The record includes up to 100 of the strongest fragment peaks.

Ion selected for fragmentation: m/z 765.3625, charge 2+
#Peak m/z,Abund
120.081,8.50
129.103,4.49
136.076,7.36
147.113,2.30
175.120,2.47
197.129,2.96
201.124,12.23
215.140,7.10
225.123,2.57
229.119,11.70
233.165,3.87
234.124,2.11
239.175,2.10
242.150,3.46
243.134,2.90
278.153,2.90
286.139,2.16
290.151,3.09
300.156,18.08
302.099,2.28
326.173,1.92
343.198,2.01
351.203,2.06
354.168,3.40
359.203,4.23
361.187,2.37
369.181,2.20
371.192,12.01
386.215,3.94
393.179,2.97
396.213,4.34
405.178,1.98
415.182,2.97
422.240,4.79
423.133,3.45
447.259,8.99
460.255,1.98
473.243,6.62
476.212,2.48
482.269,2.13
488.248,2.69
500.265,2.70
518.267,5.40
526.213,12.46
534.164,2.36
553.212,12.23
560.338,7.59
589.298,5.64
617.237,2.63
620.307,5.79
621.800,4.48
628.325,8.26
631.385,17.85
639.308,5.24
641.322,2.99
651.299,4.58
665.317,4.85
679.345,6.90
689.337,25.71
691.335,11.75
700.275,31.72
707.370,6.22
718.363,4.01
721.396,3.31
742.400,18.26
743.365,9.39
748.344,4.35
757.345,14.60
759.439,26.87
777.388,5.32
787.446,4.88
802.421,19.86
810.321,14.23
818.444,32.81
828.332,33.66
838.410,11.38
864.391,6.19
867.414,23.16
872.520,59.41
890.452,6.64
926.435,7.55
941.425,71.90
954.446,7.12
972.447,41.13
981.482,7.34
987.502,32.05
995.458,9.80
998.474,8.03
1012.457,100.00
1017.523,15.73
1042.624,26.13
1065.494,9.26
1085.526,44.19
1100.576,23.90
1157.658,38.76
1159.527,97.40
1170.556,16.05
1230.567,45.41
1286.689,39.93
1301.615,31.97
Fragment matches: {"y1 +K": 147.11, "y2 +M": 278.15, "y3 +D": 393.18, "y4 +C(cam)": 553.21, "y5 +F": 700.28, "y6 +Q": 828.33, "y7 +L": 941.43, "y8 +A": 1012.46, "y9 +F": 1159.53, "y10 +A": 1230.57, "y11 +A": 1301.62, "y11^2+": 651.30, "b2 +DI": 229.12, "b3 +A": 300.16, "b4 +A": 371.19, "b5 +F": 518.27, "b6 +A": 589.30, "y1-18": 129.10, "y6-18": 810.32, "a2": 201.12, "a4": 343.20, "int AAF": 290.15, "int AAFA": 361.19, "int FC(cam)D": 423.13, "int FALQ": 460.26, "immonium F": 120.08}
Potential peptides:
* DIAAFALQFC(cam)DMK 0.99
Molecular formula: C68H104N16O20S2 | Calculated mass: 1528.7054 Da | Precursor mass error: +3.3 ppm | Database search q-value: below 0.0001 | Taxon: Toxoplasma gondii | Observed mass: 1528.710 Da | Residues the ladder does not order: D1-I2

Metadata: The study covers Homo sapiens and Toxoplasma gondii RH. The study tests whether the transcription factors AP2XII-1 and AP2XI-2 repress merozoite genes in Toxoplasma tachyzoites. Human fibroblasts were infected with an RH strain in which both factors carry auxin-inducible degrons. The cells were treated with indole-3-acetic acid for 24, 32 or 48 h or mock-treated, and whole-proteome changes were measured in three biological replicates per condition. Conditions of this sample: strain: RH AP2XII-1 mAID / AP2XI-2 mAID; material: infected human foreskin fibroblast cells; genotype: AP2XII-1 and AP2XI-2 conditional double knockdown (auxin-inducible degron); treatment: indole-3-acetic acid (AP2 depletion); time: 48 h; medium: DMEM with 10% fetal bovine serum. Protease: trypsin. Acquisition instrument: Q Exactive HF.